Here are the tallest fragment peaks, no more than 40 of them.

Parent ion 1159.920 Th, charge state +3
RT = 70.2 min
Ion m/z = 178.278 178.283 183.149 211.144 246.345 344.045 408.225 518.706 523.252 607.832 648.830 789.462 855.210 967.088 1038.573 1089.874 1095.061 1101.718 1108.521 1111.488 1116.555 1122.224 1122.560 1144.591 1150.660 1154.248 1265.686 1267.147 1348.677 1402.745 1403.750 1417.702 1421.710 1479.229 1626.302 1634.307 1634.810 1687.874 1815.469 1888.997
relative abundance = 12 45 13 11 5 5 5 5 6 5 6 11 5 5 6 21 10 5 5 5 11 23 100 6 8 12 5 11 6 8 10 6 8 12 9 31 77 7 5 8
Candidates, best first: {"LPPNVDFYSASVYHSLGIDHDLFTPIFAVSR": "highly likely"}
Monoisotopic mass: 3476.7405 Da; Cleavages seen: 9 of 30; Protein match: Citrate synthase 2 (citZ, P39120); Protein positions: 303-333; Residues whose order the peaks leave open: P3-V5, F7-L16, G17-D19, L22-T24, P25-R31
Matched peaks: 183.15 = a2 | 211.14 = b2 | 408.23 = int PPNV | 523.25 = int PPNVD | 789.46 = y7 | 1089.87 = y29^3 | 1122.22 = y30^3 | 1150.66 = y10 | 1154.25 = precursor-17^3 | 1265.69 = y11 | 1402.75 = y12 | 1403.75 = y12+i | 1421.71 = y25^2 | 1479.23 = y26^2 | 1634.31 = y29^2 | 1634.81 = y29^2+i | 1687.87 = y15

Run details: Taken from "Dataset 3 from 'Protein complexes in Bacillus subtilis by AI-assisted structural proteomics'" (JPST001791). The sample was prepared from Bacillus subtilis subsp. subtilis str. 168. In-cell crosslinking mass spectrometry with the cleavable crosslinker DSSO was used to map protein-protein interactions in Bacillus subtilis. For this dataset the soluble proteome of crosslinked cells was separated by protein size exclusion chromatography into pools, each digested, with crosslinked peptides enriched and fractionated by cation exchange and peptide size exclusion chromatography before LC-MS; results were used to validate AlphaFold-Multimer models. Conditions of this sample: strain: 168; material: cells, soluble proteome; treatment: in-cell crosslinking with DSSO; extract: crosslinked peptides enriched by cation exchange and size exclusion chromatography. Proteins were cut into peptides with trypsin. Measured on Orbitrap Fusion Lumos.